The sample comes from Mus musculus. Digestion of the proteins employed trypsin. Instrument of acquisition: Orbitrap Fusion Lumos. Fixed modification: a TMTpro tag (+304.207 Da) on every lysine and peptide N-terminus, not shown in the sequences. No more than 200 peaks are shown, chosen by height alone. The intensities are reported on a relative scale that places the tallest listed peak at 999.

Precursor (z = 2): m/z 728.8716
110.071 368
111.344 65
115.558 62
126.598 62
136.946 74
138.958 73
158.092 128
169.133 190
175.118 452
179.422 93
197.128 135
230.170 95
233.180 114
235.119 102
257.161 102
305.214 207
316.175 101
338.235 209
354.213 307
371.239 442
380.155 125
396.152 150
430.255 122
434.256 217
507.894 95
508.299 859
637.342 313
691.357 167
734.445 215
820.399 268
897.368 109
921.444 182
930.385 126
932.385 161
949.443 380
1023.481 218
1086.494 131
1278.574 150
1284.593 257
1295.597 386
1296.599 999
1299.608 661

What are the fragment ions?
y1 +R 175.118
y3 +PV 371.239
y4 +H 508.299
y5 +E 637.342
y8 +QEE 1023.481
b1 +E 434.256
b3 +QE 691.357
b4 +E 820.399
b5 +E 949.443
b6 +H 1086.494
y1-NH3 158.092
y2-NH3 257.161
y3-NH3 354.213
a5 921.444
int(PV-CO) 169.133
int(PV) 197.128
int(HP) 235.119
int(EEH) 396.152
imm(H) 110.071
whole tag 305.214

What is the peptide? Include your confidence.
* EQEEEHPVR	secure, 99%

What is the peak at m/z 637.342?
The peak at m/z 637.342 belongs to y5, i.e. the last 5 residues (EHPVR), charge 1+.